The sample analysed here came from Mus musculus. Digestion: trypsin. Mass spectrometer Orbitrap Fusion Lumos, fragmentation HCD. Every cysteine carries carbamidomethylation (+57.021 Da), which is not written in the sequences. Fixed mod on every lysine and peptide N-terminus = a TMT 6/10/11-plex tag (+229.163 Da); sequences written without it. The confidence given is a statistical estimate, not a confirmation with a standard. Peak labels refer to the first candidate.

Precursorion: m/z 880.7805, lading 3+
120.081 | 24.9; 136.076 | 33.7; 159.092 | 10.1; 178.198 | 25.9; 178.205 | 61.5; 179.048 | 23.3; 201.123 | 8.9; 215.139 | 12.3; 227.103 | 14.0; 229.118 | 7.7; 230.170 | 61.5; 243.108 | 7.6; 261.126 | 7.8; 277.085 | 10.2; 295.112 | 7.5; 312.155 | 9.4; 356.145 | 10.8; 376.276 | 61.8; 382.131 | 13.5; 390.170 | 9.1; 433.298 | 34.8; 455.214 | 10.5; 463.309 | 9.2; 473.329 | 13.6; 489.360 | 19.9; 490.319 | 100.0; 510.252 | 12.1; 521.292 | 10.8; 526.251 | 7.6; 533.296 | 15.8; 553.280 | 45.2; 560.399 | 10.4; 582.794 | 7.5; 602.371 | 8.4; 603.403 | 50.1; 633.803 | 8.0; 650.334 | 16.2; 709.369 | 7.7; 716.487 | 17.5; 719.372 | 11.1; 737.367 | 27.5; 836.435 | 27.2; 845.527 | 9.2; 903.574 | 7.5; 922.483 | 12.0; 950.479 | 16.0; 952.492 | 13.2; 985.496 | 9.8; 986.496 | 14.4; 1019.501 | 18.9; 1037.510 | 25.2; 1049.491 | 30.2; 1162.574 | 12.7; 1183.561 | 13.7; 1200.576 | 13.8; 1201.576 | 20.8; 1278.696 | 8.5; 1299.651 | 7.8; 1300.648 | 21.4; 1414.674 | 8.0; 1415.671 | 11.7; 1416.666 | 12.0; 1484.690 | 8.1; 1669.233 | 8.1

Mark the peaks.
y1 = 376.276, y2 = 433.298, y3 = 490.319, y4 = 603.403, y5 = 716.487, y6 = 845.527, y15++ = 952.492, b3 = 521.292, b4 = 650.334, b5 = 737.367, b6 = 836.435, b7 = 950.479, b8 = 1037.510, b9 = 1200.576, b10 = 1299.651, b11 = 1414.674, b8-H2O = 1019.501, a5 = 709.369, a7 = 922.483, internal-M(+15.99)E = 277.085, internal-FM(+15.99) = 295.112, internal-M(+15.99)EL = 390.170, Imm-F = 120.081, Imm-Y = 136.076, intact tag = 230.170, b11 13C = 1415.671, b11 13C2 = 1416.666

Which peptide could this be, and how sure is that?
GSFESVNSYVDSFM(+15.99)ELLGGK, 99%

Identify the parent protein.
Group XIIB secretory phospholipase A2-like protein (Pla2g12b, Q99P27), residues 41 to 60.

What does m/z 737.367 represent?
That's b5 at m/z 737.367, in other words the first 5 residues (GSFES), charge 1+.

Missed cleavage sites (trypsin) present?
No missed sites.